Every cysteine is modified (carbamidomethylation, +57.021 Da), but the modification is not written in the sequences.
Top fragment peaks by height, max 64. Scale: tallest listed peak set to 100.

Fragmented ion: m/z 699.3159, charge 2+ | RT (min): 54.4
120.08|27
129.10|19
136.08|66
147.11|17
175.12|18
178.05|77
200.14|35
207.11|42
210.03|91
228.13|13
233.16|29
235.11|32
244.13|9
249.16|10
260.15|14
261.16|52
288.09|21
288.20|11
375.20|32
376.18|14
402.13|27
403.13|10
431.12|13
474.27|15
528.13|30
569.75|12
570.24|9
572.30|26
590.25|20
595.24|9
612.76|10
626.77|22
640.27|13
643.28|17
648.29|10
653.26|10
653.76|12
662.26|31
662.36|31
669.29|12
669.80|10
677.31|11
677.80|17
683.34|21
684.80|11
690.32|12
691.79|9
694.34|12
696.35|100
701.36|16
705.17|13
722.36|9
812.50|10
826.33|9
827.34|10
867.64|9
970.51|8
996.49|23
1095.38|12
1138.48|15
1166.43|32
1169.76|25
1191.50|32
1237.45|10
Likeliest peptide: IFNVLGEPVDNK + an iron(III) ion in place of three protons (+52.911 Da) (site open)
Estimated confidence: 0.90
Protein's organism: Synechocystis sp.
Fragment annotation:
ion	m/z
y1 +K	147.11
y3 +DN	376.18
y5 +PV	572.30
b2 +IF	261.16
b3 +N	375.20
b4 +V	474.27
b7 +LGE(+52.91)	826.33
y1-H2O	129.10
y2-NH3	244.13
a2	233.16
p-H2O²⁺	690.32
imm. F	120.08

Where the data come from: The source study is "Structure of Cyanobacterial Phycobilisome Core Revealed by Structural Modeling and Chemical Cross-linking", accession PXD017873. Material from Synechocystis sp. PCC 6803 substr. GT-S was analysed. Sample details: treatment: BS3 chemical cross-linking. Proteins were proteolysed with trypsin. Instrument = Q Exactive HF.